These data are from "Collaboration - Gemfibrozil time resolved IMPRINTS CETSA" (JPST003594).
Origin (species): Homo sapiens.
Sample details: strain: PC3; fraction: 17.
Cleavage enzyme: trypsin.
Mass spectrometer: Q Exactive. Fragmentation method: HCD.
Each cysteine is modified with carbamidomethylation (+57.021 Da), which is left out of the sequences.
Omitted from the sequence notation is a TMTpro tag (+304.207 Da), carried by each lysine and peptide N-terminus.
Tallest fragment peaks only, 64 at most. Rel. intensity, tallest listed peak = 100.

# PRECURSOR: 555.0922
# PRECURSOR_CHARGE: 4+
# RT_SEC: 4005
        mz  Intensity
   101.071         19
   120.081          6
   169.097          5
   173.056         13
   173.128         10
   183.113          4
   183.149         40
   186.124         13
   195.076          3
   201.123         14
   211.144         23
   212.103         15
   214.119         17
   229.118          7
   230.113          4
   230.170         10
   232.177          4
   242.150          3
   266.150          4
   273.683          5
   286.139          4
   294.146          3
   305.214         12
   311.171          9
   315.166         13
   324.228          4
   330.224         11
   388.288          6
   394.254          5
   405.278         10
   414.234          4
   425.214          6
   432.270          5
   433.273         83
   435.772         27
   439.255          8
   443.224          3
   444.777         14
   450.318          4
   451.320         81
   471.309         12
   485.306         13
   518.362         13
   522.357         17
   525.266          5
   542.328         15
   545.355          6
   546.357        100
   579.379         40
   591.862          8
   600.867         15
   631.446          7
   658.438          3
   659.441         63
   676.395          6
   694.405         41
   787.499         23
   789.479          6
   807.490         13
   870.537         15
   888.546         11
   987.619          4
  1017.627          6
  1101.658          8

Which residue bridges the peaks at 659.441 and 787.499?
The peaks are 128.058 apart, matching glutamine (Q) with residue mass 128.059.

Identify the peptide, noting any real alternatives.
QLLQTVNVPIIDGAK, probability 0.99

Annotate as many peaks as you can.
451.320 (y1) | 522.357 (y2) | 579.379 (y3) | 694.405 (y4) | 807.490 (y5) | 1017.627 (y7) | 433.273 (b1) | 546.357 (b2) | 659.441 (b3) | 787.499 (b4) | 888.546 (b5) | 987.619 (b6) | 1101.658 (b7) | 676.395 (y4-H2O) | 789.479 (y5-H2O) | 870.537 (b5-H2O) | 405.278 (a1) | 518.362 (a2) | 631.446 (a3) | 173.056 (internal DG) | 173.128 (internal TV-CO) | 183.113 (internal TV-H2O) | 183.149 (internal PI-CO) | 186.124 (internal VN-CO) | 201.123 (internal TV) | 211.144 (internal PI) | 212.103 (internal QT-H2O) | 214.119 (internal VN) | 229.118 (internal ID) | 230.113 (internal QT) | 242.150 (internal LQ) | 286.139 (internal IDG) | 311.171 (internal NVP) | 315.166 (internal TVN) | 324.228 (internal PII) | 414.234 (internal TVNV) | 439.255 (internal PIID) | 443.224 (internal QTVN) | 101.071 (immonium Q) | 305.214 (intact tag)

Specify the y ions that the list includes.
y1, y2, y3, y4, y5 and y7.